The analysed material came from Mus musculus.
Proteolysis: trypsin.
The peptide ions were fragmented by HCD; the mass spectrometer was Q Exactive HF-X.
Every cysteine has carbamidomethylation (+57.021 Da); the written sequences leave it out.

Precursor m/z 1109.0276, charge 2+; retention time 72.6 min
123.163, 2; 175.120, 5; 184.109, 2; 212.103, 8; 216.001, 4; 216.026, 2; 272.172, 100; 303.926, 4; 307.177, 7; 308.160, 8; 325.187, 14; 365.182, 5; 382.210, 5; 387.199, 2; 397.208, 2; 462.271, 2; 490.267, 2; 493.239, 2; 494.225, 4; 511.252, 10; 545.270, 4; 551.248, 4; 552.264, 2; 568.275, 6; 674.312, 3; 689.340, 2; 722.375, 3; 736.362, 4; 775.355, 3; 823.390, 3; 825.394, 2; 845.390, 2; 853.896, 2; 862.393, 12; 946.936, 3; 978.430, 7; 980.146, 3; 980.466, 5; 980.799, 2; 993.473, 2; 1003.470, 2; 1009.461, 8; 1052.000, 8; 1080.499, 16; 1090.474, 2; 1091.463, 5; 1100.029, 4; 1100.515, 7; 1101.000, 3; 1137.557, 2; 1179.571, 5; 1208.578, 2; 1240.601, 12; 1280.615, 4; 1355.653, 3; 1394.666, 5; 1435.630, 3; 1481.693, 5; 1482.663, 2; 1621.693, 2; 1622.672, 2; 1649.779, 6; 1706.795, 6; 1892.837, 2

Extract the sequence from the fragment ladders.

The precursor, m/z 1109.0276 with charge state 2+, has neutral mass 2216.041 Da.

Reading the y ions from the C-terminus, with water plus a proton (19.018) as the start:
y1 175.120: +156.102 = R
y2 272.172: +97.052 = P
y3 387.199: +115.027 = D
y5 545.270: +158.071 = a gap that fits A + S, or G + T (order open)
y6 674.312: +129.042 = E
y7 775.355: +101.043 = T
y8 862.393: +87.038 = S
y9 1009.461: +147.068 = F
y10 1080.499: +71.038 = A
y11 1179.571: +99.072 = V
y12 1280.615: +101.044 = T
y13 1394.666: +114.051 = N
y14 1481.693: +87.027 = S
y16 1649.779: +168.086 = a gap that fits A + P (order open)
y17 1706.795: +57.016 = G
What is left from the last y ion to MH+: 510.25 = unidentified residues

b ladder from the N-terminus, baseline proton = 1.007:
b2 212.103: +211.096 = a gap that fits N + P (order open)
b3 325.187: +113.084 = L/I
b4 382.210: +57.023 = G
b5 511.252: +129.042 = E
b6 568.275: +57.023 = G
b8 736.362: +168.087 = a gap that fits A + P (order open)
b9 823.390: +87.028 = S
b? 1137.557: +314.167 = a gap that fits K + W (order open)
b? 1208.578: +71.021 = A
b? 1355.653: +147.075 = F

Sequence with mass gaps: [211.096 Da]LGEG[168.087 Da]SNTVAFSTE[158.071 Da]DPR. Any L could be I.

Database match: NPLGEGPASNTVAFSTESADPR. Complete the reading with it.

- NP: calculated 211.096, observed 211.096
- PA: calculated 168.090, observed 168.087
- SA: calculated 158.069, observed 158.071
Total: 2216.035 Da calculated, 2216.041 Da from the precursor.

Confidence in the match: confident
Annotated peaks:
* 175.12 = y1
* 184.11 = a2
* 212.10 = b2
* 272.17 = y2
* 307.18 = b3-H2O
* 308.16 = b3-NH3
* 325.19 = b3
* 365.18 = b4-NH3
* 382.21 = b4
* 387.20 = y3
* 397.21 = internal PLGE
* 493.24 = b5-H2O
* 494.23 = b5-NH3
* 511.25 = b5
* 545.27 = y5
* 551.25 = b6-NH3
* 568.28 = b6
* 674.31 = y6
* 736.36 = b8
* 775.36 = y7
* 823.39 = b9
* 825.39 = y16++
* 845.39 = y17-NH3++
* 853.90 = y17++
* 862.39 = y8
* 946.94 = y19++
* 1003.47 = y20++
* 1009.46 = y9
* 1052.00 = y21++
* 1080.50 = y10
* 1100.03 = parent-H2O++
* 1100.52 = parent-NH3++
* 1137.56 = b12
* 1179.57 = y11
* 1208.58 = b13
* 1280.62 = y12
* 1355.65 = b14
* 1394.67 = y13
* 1481.69 = y14
* 1649.78 = y16
* 1706.80 = y17